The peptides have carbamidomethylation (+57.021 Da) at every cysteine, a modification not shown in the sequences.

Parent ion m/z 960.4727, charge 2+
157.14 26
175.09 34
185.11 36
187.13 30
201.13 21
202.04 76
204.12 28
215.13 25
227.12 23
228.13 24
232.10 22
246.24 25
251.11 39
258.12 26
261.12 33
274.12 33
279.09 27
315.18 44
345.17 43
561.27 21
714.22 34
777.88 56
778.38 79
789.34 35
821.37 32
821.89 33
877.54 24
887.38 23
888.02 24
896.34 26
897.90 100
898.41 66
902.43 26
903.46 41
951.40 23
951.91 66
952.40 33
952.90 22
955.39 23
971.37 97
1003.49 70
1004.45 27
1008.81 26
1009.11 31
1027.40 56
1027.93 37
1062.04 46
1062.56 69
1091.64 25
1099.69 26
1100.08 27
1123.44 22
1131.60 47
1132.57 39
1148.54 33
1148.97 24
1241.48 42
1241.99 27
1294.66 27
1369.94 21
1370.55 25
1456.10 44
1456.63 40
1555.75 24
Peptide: DYSPYYKTIEELRDK
Estimated probability: 0.99
Formula: C87H130N20O29
Precursor mass error: -0.2 ppm
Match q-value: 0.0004
Protein: Keratin, type I cytoskeletal 13 (KRT13, P13646)
Location: 151-165
Protein's organism: Homo sapiens
Neutral mass: 1918.931 Da
Residues the ladder does not order: D1-Y2, P4-Y5, E10-D14
Matched peaks:
| m/z | ion |
|---|---|
| 251.11 | a2 |
| 261.12 | b2-H2O |
| 279.09 | b2 |
| 778.38 | y12++ |
| 789.34 | y6 |
| 821.89 | y13++ |
| 887.38 | b14++ |
| 902.43 | y7 |
| 951.91 | precursor-H2O++ |
| 952.40 | precursor-NH3++ |
| 1003.49 | y8 |
| 1004.45 | y8 iso1 |
| 1131.60 | y9 |
| 1132.57 | y9 iso1 |
| 1294.66 | y10 |

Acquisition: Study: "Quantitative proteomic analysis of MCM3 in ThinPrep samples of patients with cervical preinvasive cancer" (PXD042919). Sample origin: Homo sapiens. Protein digestion was performed with trypsin. Fragment masses are of low resolution, good to about 0.5 m/z.